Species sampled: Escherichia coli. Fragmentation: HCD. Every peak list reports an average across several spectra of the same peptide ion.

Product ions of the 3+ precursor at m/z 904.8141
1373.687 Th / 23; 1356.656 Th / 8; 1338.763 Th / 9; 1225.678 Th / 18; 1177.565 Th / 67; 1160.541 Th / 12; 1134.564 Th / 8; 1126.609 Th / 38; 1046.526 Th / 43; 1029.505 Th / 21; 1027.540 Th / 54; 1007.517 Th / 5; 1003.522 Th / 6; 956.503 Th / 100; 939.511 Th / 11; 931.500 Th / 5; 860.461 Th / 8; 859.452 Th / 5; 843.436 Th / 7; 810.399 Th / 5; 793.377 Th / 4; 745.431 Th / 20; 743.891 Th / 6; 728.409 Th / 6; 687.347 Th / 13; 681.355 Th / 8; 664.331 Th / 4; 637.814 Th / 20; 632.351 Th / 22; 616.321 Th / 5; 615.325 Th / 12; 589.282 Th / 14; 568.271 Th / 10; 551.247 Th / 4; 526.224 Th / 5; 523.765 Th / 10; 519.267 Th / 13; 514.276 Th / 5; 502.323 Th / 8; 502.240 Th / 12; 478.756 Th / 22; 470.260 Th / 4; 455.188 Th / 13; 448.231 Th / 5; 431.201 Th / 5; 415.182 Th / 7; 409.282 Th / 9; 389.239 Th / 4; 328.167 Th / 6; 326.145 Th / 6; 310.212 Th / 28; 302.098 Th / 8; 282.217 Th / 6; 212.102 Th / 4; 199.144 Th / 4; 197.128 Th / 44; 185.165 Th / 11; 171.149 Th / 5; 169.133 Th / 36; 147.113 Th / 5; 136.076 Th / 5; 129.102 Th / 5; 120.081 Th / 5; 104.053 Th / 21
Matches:
#1 HGPLALID[Carboxy]ADMPVIVVAPNNELLEK: 90%
PTMs: carboxylation on D8; Matched intensity: 56%; Protein match: Glutamine--fructose-6-phosphate aminotransferase [isomerizing] (glmS, P17169); Residues: 505-529; Taxon: Escherichia coli; Order not shown by the fragments: H1-V13, N19-E21, L23-E24
Ion assignments: 147.113 -> y1 +K; 389.239 -> y3 +LE; 502.323 -> y4 +L; 859.452 -> y7 +NNE; 956.503 -> y8 +P; 478.756 -> y8²⁺; 1027.540 -> y9 +A; 514.276 -> y9²⁺; 1126.609 -> y10 +V; 1225.678 -> y11 +V; 1338.763 -> y12 +I; 129.102 -> y1-H2O; 1029.505 -> b10-H2O; 1160.541 -> b11-H2O; 1356.656 -> b13-H2O; 169.133 -> PV-CO internal; 171.149 -> VV-CO internal; 197.128 -> PV internal; 199.144 -> VV internal; 212.102 -> PN internal; 310.212 -> PVI internal; 326.145 -> PNN internal; 328.167 -> MPV internal; 409.282 -> PVIV internal; 455.188 -> PNNE internal; 470.260 -> NELL internal; 568.271 -> PNNEL internal; 681.355 -> PNNELL internal; 104.053 -> imm M